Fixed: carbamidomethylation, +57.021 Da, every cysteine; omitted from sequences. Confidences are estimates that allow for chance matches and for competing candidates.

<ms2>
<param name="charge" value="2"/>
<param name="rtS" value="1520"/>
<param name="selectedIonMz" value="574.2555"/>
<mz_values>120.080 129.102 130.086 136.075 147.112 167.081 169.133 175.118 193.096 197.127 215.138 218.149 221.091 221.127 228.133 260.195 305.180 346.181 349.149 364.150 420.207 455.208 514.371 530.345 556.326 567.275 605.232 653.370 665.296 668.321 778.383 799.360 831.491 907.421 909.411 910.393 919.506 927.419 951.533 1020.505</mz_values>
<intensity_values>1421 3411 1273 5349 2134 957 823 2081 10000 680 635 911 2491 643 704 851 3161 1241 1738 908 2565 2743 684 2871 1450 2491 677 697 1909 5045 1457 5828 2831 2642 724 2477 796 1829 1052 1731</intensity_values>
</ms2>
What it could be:
* GYQMTFDSAK 99%
Modified residues: none; Error: -4.5 ppm; Matched intensity: 67%; Bonds covered: 8 of 9; Source protein: Non-selective voltage-gated ion channel VDAC2 (VDAC2, P45880); Species: Homo sapiens; Precursor neutral mass: 1146.496 Da; Order not fixed by the main ion series: G1-Y2
Peak annotations: 147.11 = y1+; 218.15 = y2+; 305.18 = y3+; 420.21 = y4+; 567.28 = y5+; 668.32 = y6+; 799.36 = y7+; 927.42 = y8+; 221.09 = b2+; 349.15 = b3+; 129.10 = y1-H2O+; 130.09 = y1-NH3+; 909.41 = y8-H2O+; 910.39 = y8-NH3+; 455.21 = y8-H2O++; 193.10 = a2+; 364.15 = internal-TFD; 120.08 = immonium F; 136.08 = immonium Y

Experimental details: The sample was sourced from Homo sapiens. Conditions of this sample: run type: fraction series; strain: HEK293; material: cells; dose: 1 mg peptide; fraction: 03. Tandem mass spectra were obtained by HCD.